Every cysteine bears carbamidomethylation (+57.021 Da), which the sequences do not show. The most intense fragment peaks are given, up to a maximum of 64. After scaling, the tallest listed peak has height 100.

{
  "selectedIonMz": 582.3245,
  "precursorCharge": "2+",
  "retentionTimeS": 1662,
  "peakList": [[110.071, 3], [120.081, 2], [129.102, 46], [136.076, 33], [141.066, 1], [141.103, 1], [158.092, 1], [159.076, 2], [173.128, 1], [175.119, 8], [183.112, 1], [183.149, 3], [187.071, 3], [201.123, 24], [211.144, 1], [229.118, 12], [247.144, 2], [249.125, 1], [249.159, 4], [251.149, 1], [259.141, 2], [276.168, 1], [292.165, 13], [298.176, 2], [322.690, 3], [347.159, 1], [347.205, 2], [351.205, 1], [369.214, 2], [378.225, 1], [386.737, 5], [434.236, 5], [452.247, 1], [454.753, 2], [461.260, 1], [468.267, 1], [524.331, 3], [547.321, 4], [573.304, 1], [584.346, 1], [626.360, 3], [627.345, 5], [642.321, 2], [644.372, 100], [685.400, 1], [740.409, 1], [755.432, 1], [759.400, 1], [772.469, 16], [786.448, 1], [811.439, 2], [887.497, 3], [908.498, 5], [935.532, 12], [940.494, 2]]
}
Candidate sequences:
1. DLYKPLSATR | secure, 99%
Molecular formula: C52H86N14O16; Calculated mass: 1162.6346 Da; Explained intensity: 73%; Backbone bonds with an ion: 8 of 9; Measured neutral mass: 1162.634 Da; Residues the ladder does not order: D1-L2
Labelled peaks:
- y1, 175.119
- y2, 276.168
- y3, 347.205
- y4, 434.236
- y5, 547.321
- y6, 644.372
- y6^2, 322.690
- y7, 772.469
- y7^2, 386.737
- y8, 935.532
- y8^2, 468.267
- b2, 229.118
- y1-NH3, 158.092
- y2-NH3, 259.141
- y6-H2O, 626.360
- y6-NH3, 627.345
- y7-NH3^2, 378.225
- a2, 201.123
- internal SA-H2O, 141.066
- internal SA, 159.076
- internal PL-CO, 183.149
- internal PL, 211.144
- internal YK, 292.165
- internal PLS, 298.176
- internal PLSA, 369.214
- imm. Y, 136.076

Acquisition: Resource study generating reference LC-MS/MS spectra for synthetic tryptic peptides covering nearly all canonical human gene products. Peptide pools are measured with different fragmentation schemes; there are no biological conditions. The sample: run type: standard. The experiment used HCD for fragmentation. Sample: chemically synthesised peptides.